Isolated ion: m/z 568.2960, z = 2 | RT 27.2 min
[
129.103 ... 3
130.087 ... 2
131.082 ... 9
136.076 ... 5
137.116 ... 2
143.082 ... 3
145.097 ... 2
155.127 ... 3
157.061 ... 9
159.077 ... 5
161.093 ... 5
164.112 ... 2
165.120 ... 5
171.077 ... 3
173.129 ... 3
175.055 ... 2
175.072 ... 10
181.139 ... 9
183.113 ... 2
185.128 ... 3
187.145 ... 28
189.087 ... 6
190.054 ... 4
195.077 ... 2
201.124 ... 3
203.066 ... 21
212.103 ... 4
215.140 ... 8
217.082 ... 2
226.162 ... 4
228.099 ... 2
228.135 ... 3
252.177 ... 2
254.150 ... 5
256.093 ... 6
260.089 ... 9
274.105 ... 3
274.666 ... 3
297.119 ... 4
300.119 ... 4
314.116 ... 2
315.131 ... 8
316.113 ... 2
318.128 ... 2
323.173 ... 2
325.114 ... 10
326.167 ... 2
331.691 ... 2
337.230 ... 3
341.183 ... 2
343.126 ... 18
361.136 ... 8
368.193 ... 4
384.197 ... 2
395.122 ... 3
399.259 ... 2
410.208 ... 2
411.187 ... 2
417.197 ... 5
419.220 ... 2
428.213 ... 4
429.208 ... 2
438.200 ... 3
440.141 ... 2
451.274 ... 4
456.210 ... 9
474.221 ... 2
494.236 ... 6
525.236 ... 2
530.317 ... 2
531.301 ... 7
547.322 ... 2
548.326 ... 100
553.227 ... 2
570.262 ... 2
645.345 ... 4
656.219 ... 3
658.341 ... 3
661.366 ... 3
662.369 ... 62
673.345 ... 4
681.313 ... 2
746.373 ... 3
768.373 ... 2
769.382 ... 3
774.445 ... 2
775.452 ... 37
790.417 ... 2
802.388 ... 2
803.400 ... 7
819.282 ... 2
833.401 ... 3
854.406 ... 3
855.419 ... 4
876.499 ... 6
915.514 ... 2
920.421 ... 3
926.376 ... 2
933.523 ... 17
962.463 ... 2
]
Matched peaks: {"131.082": "int(GT-28)", "159.077": "int(GT)", "164.112": "y1-17", "175.072": "a2", "181.139": "y1", "187.145": "int(TL-28)", "203.066": "b2", "212.103": "int(NP)", "215.140": "int(TL)", "228.135": "int(LN)", "256.093": "int(DGT-18)", "260.089": "b3", "274.105": "int(DGT)", "274.666": "y5(2+)", "323.173": "y6-17(2+)", "331.691": "y6(2+)", "337.230": "y3", "343.126": "b4-18", "361.136": "b4", "368.193": "int(PNGV)", "451.274": "y4", "456.210": "b5-18", "474.221": "b5", "531.301": "y5-17", "548.326": "y5", "645.345": "y6-17", "662.369": "y6", "775.452": "y7", "876.499": "y8", "915.514": "y9-18", "933.523": "y9"}
Peptide: SDGTLNPNGVR(+6.02) (confident, 99%)
Modifications: a heavy SILAC label on R11 | Precursor mass error: +4.4 ppm | Explained intensity: 65% | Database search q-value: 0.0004 | Organism: Homo sapiens | Neutral mass: 1134.577 Da | Residues whose order the peaks leave open: S1-D2, G9-V10

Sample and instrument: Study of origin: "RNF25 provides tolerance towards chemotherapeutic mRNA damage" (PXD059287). The sample analysed here came from Homo sapiens. Conditions of this sample: strain: HAP1; material: cells; dose: 5 µM; time: 4 hours; extract: diGly (ubiquitin remnant) peptide enrichment. Proteins were digested with trypsin. Spectra from Q Exactive Plus, fragmentation method HCD.